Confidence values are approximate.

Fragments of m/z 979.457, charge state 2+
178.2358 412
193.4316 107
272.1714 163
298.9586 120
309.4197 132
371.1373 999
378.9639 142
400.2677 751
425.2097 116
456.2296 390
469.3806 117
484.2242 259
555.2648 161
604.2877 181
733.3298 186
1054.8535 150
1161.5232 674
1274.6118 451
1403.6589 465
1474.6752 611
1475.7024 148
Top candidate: [Gln->pyro-Glu]-QMQIAELSNQVEHYER
Est. probability: 90%
Molecular formula: C83H128N24O29S
Calculated monoisotopic mass: 1956.9000 Da
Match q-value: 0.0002
Observed mass: 1956.899 Da
Residues the ladder does not order: Q1-Q3, S8-V11, H13-R16
Assignments:
371.14 → b3
456.23 → a4
484.22 → b4
555.26 → b5
604.29 → y4
733.33 → y5
1161.52 → y9
1274.61 → y10
1403.66 → y11
1474.68 → y12

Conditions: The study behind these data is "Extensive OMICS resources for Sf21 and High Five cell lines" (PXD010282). Organisms in this study: Spodoptera frugiperda and Trichoplusia ni. Conditions of this sample: strain: High Five; material: cells; extract: tryptic peptides, high pH reversed-phase prefractionated; method: MaxQuant Andromeda peak list, HCD FTMS. The protease here was trypsin. Fragment m/z values are singly charged equivalents where a charge could be assigned, and as recorded otherwise.